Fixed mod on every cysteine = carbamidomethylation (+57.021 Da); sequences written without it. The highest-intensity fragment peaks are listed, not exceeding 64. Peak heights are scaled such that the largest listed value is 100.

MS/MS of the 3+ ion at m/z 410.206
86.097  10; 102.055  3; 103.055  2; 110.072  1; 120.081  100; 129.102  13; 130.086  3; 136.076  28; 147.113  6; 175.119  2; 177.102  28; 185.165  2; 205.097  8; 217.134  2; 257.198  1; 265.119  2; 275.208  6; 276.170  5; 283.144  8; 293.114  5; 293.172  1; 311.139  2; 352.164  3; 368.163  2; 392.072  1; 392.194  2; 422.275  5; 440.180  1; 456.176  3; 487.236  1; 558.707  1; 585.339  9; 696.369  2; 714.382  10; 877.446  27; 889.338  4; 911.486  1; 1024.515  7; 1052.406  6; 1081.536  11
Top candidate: FGFYEYFKK
Assignment confidence: firm
Elemental formula: C64H81N11O14
Calculated mass: 1227.5964 Da
Matched intensity: 90%
Bonds covered: 8 of 8
From protein: Mitochondrial phosphate carrier protein 3, mitochondrial (MPT3, Q9FMU6)
Residues: 151-159
Measured neutral mass: 1227.596 Da
Fragment assignments:
147.113: y_1
275.208: y_2
422.275: y_3
585.339: y_4
293.172: y_4++
714.382: y_5
877.446: y_6
1024.515: y_7
1081.536: y_8
205.097: b_2
352.164: b_3
129.102: y_1-H2O
130.086: y_1-NH3
257.198: y_2-H2O
696.369: y_5-H2O
177.102: a_2
265.119: internal-YE-CO
276.170: internal-FK
283.144: internal-FY-CO
293.114: internal-YE
311.139: internal-FY
368.163: internal-GFY
440.180: internal-FYE
456.176: internal-YEY
102.055: E immonium
120.081: F immonium
136.076: Y immonium

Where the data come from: Sample from Arabidopsis thaliana. Protein cleavage by trypsin. What were the spectra measured on? Q Exactive HF. Fragment peaks have been charge-reduced to 1+ wherever their charge could be determined.